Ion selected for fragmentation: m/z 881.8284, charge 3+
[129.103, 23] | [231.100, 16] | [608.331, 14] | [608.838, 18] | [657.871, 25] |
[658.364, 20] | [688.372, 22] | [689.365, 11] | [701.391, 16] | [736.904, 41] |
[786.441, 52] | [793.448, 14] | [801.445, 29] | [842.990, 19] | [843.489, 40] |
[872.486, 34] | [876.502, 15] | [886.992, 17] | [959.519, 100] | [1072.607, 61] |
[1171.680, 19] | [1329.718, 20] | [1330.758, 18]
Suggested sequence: TELTKKDAEKAVSAVLSAIEEALAR, probability 90%
Mods: none
Theoretical neutral mass: 2642.4491 Da
Share of listed intensity explained: 75%
Bonds covered: 10 of 24
Protein match: DNA-binding protein HU-beta (SAMN02745219_01013, A0A1M6DV52)
Observed mass: 2642.463 Da
Residues the ladder does not order: T1-E2, L3-A11, E20-R25
Interpreted peaks:
688.372,y6
801.445,y7
872.486,y8
959.519,y9
1072.607,y10
1171.680,y11
1329.718,y13
231.100,b2
608.331,b11 2+
657.871,b12 2+
701.391,b13 2+
736.904,b14 2+
786.441,b15 2+
842.990,b16 2+
608.838,b11 2+ 13C

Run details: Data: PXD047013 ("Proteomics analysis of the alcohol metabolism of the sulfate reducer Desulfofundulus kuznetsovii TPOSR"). Biological source: Desulfofundulus sp. TPOSR. Conditions of this sample: strain: TPOSR (DSM 110707); genome: GCF_011393055.1; material: cells; treatment: lactate (20 mM) as electron donor; time: mid-exponential phase. The enzyme used for digestion was trypsin. Mass spectrometer Orbitrap Exploris 480, fragmentation HCD.